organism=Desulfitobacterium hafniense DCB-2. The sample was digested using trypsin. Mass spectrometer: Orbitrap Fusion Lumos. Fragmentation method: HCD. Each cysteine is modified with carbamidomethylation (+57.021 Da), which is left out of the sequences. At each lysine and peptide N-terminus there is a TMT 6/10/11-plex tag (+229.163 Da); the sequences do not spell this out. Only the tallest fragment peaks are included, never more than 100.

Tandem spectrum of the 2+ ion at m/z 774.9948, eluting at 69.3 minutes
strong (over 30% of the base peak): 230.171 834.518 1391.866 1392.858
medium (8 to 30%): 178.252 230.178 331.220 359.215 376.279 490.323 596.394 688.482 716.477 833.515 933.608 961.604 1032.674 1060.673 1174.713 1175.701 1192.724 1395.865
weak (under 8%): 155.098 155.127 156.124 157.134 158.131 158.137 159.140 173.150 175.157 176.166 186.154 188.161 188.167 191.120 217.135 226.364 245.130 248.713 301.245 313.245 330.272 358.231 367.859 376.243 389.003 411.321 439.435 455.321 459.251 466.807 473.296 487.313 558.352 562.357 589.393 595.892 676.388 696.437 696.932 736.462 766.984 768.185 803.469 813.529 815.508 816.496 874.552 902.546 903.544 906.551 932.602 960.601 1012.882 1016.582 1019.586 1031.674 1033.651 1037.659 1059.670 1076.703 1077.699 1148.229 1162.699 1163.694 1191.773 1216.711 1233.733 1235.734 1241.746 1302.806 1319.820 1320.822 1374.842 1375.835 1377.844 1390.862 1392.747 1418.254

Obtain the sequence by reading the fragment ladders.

The 2+ precursor ion, m/z 774.9948, has neutral mass 1547.975 Da.

The y series goes from the C-terminus, and its starting value is water plus a proton (19.018):
y1 376.279: +357.261 = K(+229.16)
y2 490.323: +114.044 = N
y3 589.393: +99.070 = V
y4 736.462: +147.069 = F
y5 833.515: +97.053 = P
Final y -> MH+: 715.47 = a gap that fits E + K(+229.16), after taking off the terminal +229.16 (order open)

b series, reading in from the N-terminus, initial value a proton (1.007):
b1 359.215: +358.208 = E with the terminal +229.16
b2 716.477: +357.262 = K(+229.16)
b3 813.529: +97.052 = P
b4 960.601: +147.072 = F
b5 1059.670: +99.069 = V
From the last b ion up to MH+ less water: 471.30 = a gap that fits K(+229.16) + N (order open)

Answer: the peptide is EKPFVNK, with calculated mass 1547.964 Da.

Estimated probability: 99%
Identified fragments:
- tag ion, 230.171
- a1, 331.220
- b1, 359.215
- y1, 376.279
- y2-17, 473.296
- y2, 490.323
- y3, 589.393
- y6^2, 595.892
- a2, 688.482
- b2, 716.477
- y4, 736.462
- b3, 813.529
- y5-17, 816.496
- y5, 833.515
- a4, 932.602
- b4, 960.601
- a5, 1031.674
- b5, 1059.670